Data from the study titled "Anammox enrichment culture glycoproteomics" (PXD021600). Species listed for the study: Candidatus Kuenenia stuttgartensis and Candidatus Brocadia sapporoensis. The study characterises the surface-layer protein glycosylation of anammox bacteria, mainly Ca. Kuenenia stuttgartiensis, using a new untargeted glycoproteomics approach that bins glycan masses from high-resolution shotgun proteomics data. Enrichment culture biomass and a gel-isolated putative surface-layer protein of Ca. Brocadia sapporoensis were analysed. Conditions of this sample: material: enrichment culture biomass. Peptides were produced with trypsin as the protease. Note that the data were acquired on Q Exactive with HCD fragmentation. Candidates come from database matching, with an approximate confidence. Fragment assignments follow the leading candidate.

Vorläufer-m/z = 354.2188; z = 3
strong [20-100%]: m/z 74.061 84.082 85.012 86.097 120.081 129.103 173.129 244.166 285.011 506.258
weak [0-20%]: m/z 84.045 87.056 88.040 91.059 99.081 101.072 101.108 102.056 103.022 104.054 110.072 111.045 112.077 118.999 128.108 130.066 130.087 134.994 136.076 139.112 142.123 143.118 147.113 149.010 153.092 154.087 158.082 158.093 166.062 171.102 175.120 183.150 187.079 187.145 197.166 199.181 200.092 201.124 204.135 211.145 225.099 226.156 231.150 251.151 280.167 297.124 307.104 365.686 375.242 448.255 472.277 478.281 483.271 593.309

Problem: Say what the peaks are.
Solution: y1 +K (147.113), y1²⁺ (74.061), y2 +P (244.166), y4 +DI (472.277), b3 +KVF (375.242), y1-H2O (129.103), y1-NH3 (130.087), y2-H2O (226.156), b2-NH3 (211.145), a1 (101.108), imm(K-NH3) (84.082), imm(L/I) (86.097), imm(D) (88.040), imm(F) (120.081)

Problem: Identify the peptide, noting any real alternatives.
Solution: {"KVFLTDIPK": 0.90}

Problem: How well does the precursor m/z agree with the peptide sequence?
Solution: Error in ppm: +1.6 (calculated m/z 354.2182).

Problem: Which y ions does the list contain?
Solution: y1, y2 and y4.